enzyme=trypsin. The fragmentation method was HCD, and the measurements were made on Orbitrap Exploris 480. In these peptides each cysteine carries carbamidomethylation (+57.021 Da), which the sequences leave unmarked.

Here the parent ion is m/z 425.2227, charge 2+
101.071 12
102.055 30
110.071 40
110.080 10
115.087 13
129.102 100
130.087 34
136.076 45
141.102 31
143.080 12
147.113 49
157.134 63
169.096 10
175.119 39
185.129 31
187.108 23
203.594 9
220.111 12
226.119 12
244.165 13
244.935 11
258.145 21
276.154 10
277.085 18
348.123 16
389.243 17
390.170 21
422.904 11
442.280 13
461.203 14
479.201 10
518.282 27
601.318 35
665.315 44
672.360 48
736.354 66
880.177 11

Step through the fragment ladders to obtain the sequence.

The uncharged mass of the precursor at m/z 425.2227 (2+) is 848.431 Da.

The y series goes from the C-terminus, and its starting value is water plus a proton (19.018):
y1 147.113: +128.095 = K
y2 276.154: +129.041 = E
y3 389.243: +113.089 = L/I
y4 518.282: +129.039 = E
y5 665.315: +147.033 = M(+15.99)
y6 736.354: +71.039 = A
Subtract the last y ion from the whole peptide (MH+): 113.08 = L/I

Series: b; read from: N-terminus; start: a proton (1.007):
b2 185.129: +184.122 = a gap that fits A + L/I (order open)
b4 461.203: +276.074 = a gap that fits E + M(+15.99) (order open)
Between the last b ion and the whole peptide (MH+ - H2O): 370.22 = an open gap

The sequence assigned to this spectrum is LAM[Oxidation]ELEK, and its computed mass is 848.431 Da. The steps do not tell L from I, so the letters chosen there are not shown by the ladders.

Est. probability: 99%
Assigned peaks: {"y1-H2O": 129.102, "y6": 736.354, "a2": 157.134, "y1": 147.113, "y6-CH4SO": 672.360, "y5": 665.315, "y5-CH4SO": 601.318, "y1-NH3": 130.087, "b2": 185.129, "imm E": 102.055, "y4": 518.282, "y2-H2O": 258.145, "M[Oxidation]EL internal": 390.170, "y3": 389.243, "AM[Oxidation]E internal": 348.123, "b4": 461.203, "y2": 276.154}